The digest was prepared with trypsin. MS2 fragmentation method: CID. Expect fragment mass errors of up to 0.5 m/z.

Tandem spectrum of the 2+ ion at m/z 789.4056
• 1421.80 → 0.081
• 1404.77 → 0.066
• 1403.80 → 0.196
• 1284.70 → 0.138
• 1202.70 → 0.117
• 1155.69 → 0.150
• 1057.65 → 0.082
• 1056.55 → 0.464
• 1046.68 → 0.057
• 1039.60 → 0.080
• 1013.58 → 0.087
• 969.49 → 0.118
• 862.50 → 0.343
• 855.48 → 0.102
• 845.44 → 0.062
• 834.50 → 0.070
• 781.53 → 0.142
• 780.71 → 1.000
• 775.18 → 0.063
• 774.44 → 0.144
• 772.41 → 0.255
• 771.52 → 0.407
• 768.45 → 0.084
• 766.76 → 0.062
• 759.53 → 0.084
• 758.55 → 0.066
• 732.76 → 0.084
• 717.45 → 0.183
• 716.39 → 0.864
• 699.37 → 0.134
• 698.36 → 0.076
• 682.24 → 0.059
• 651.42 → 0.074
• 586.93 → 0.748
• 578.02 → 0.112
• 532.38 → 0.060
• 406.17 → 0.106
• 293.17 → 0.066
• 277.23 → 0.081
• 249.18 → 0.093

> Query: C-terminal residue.
R, that is, arginine.

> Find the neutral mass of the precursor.
It comes to 1576.797 Da, via (m/z − 1.00728) × 2.

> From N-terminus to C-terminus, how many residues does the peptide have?
14 residues.

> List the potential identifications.
* IYEVSNRPSGVSNR | 0.99

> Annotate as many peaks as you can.
532.38 (y5) | 716.39 (y7) | 586.93 (y11^2+) | 651.42 (y12^2+) | 277.23 (b2) | 406.17 (b3) | 862.50 (b7) | 1046.68 (b9) | 1202.70 (b11) | 1403.80 (b13) | 698.36 (y7-H2O) | 699.37 (y7-NH3) | 855.48 (y8-NH3) | 969.49 (y9-NH3) | 1056.55 (y10-NH3) | 1155.69 (y11-NH3) | 578.02 (y11-H2O^2+) | 1284.70 (y12-NH3) | 845.44 (b7-NH3) | 249.18 (a2) | 834.50 (a7) | 780.71 (prec-H2O^2+) | 717.45 (y7 13C) | 1057.65 (y10-NH3 13C) | 1404.77 (b13 13C)

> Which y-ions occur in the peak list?
y5, y7, y11 and y12.

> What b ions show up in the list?
b2, b3, b7, b9, b11 and b13.

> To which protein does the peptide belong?
Immunoglobulin lambda variable 2-14 (IGLV2-14, P01704), residues 69 to 82.

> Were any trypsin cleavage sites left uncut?
Zero missed sites.